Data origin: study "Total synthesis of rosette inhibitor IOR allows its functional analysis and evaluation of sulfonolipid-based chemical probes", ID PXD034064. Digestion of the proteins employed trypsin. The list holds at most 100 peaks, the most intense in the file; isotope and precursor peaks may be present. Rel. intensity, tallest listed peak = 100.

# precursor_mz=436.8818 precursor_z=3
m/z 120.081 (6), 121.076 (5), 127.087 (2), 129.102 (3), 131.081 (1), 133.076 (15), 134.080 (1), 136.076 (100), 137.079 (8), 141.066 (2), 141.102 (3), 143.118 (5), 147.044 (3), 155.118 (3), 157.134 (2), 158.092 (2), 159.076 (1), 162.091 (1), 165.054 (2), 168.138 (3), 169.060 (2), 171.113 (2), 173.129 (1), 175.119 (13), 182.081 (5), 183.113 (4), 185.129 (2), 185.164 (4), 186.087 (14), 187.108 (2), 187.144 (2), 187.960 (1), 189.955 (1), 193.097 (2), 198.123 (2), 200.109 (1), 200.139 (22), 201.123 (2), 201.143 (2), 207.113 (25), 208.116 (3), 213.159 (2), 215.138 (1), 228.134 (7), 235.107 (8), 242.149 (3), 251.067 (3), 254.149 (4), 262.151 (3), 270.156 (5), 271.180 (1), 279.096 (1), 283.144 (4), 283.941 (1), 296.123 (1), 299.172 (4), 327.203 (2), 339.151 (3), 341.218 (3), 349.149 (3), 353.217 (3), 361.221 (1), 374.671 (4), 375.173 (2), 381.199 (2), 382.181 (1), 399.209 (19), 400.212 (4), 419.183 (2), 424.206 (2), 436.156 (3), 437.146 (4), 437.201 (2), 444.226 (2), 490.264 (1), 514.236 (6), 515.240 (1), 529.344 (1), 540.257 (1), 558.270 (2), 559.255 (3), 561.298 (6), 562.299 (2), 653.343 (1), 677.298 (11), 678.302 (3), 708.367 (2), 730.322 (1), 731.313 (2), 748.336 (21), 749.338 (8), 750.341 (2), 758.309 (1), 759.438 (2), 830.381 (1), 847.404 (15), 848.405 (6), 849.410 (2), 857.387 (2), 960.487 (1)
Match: YANIVAYDHSR
Conf.: very strong
Modifications: none
Molecular formula: C58H85N17O18
Monoisotopic mass: 1307.6258 Da
Explained peaks: 136.08 (imm. Y); 137.08 (imm. Y+i); 143.12 (int VA-CO); 158.09 (y1-NH3); 171.11 (int VA); 175.12 (y1); 185.16 (int IV-CO); 186.09 (int AN); 200.11 (y3^2); 200.14 (int NI-CO); 201.14 (int NI-CO+i); 207.11 (a2); 208.12 (a2+i); 213.16 (int IV); 228.13 (int NI); 235.11 (b2); 262.15 (y2); 279.10 (int YD); 299.17 (int ANI); 327.20 (int NIV); 339.15 (y5^2); 349.15 (b3); 374.67 (y6^2); 375.17 (y6^2+i); 381.20 (y3-H2O); 382.18 (y3-NH3); 399.21 (y3); 400.21 (y3+i); 424.21 (y7^2); 444.23 (b4-H2O); 514.24 (y4); 515.24 (y4+i); 559.26 (b10-NH3^2); 561.30 (b5); 562.30 (b5+i); 677.30 (y5); 678.30 (y5+i); 730.32 (y6-H2O); 731.31 (y6-NH3); 748.34 (y6); 749.34 (y6+i); 750.34 (y6+2i); 830.38 (y7-NH3); 847.40 (y7); 848.41 (y7+i); 849.41 (y7+2i); 960.49 (y8)